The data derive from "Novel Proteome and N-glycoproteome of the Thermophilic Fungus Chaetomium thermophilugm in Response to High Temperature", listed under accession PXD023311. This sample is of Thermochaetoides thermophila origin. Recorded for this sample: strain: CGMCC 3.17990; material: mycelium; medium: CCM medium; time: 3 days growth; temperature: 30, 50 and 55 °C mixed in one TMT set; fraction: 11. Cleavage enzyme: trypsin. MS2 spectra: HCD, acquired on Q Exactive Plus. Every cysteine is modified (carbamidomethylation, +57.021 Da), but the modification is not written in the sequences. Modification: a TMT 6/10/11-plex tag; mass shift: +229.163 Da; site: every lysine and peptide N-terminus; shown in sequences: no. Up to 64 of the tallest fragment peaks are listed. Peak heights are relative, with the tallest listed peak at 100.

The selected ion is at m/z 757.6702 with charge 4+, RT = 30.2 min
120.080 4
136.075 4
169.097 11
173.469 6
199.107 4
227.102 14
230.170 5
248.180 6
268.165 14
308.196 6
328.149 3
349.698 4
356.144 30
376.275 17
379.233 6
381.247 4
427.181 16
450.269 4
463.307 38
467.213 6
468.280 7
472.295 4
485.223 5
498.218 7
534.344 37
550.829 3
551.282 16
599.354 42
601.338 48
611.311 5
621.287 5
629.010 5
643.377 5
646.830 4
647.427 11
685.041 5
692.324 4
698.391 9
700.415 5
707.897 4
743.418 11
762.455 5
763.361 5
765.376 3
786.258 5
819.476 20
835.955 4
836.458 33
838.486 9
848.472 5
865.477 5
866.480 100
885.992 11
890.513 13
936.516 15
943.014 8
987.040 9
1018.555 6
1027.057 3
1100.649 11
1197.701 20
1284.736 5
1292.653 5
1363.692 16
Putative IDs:
1. ELEPPAPEEAAPAVLSPPIAGDLASK 99%
Calculated monoisotopic mass: 3026.6582 Da
Precursor error: -2.1 ppm
Cleavages seen: 16 of 25
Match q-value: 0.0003
Source protein: EDC4-like protein pdc1 beta-propeller domain-containing protein (CTHT_0007720, G0RYS4)
Residues: 453-478
Precursor neutral mass: 3026.652 Da
Stretches of unproven order: E1-L2, P5-A6, P7-A10, P12-L15, P18-I19
Assigned peaks: 169.097 (int(PA)), 199.107 (int(EP-28)), 227.102 (int(EP)), 230.170 (whole tag), 268.165 (int(PAV)), 308.196 (int(PPI)), 356.144 (int(PEE)), 376.275 (y1), 379.233 (int(PPIA)), 381.247 (int(PAVL)), 427.181 (int(APEE)), 463.307 (y2), 468.280 (int(PAVLS)), 472.295 (b2), 498.218 (int(PEEAA)), 534.344 (y3), 550.829 (y9^2), 551.282 (int(PPIAGD)), 599.354 (y10^2), 601.338 (b3), 621.287 (int(PPAPEE)), 647.427 (y4), 698.391 (b4), 762.455 (y5), 819.476 (y6), 838.486 (a6), 848.472 (b6-18), 866.480 (b6), 890.513 (y7), 1100.649 (y9), 1197.701 (y10), 1284.736 (y11), 1292.653 (b10), 1363.692 (b11)